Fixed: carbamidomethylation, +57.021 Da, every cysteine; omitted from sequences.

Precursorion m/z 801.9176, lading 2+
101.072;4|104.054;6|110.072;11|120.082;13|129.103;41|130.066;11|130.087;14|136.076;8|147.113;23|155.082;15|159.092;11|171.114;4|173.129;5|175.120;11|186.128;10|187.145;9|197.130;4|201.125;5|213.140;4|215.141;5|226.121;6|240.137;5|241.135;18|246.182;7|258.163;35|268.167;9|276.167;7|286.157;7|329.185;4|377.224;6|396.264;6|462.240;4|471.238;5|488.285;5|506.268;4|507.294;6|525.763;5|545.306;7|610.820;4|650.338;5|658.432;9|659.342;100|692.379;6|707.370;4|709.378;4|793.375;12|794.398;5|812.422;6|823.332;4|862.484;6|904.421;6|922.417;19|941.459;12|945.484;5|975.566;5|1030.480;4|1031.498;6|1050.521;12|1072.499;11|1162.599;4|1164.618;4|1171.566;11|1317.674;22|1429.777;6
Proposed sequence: WVPGLKESAEEMVK - 99%
Mods: none; Formula: C72H115N17O22S; Theoretical neutral mass: 1601.8123 Da; Mass error: +5.2 ppm; Explained intensity: 58%; Bond coverage: 9 of 13; Protein match: ESF1 homolog (ESF1, Q9H501); Residues the ladder does not order: W1-V2, G4-L5, S8-E10
Explained peaks:
- 104.05: immonium M
- 129.10: y1-H2O+
- 130.09: y1-NH3+
- 147.11: y1+
- 155.08: int(PG)
- 159.09: immonium W
- 171.11: int(GL)
- 197.13: int(VP)
- 246.18: y2+
- 258.16: a2+
- 268.17: int(PGL)
- 286.16: b2+
- 377.22: y3+
- 396.26: int(PGLK)
- 506.27: y4+
- 525.76: y9++
- 610.82: y11++
- 650.34: y12-H2O++
- 659.34: y12++
- 793.38: y7+
- 904.42: y8-H2O+
- 922.42: y8+
- 1050.52: y9+
- 1317.67: y12+

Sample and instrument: The sample was sourced from Homo sapiens. The sample: material: cell line; strain: IOSE397. Protein cleavage by trypsin. The spectra were recorded with HCD fragmentation.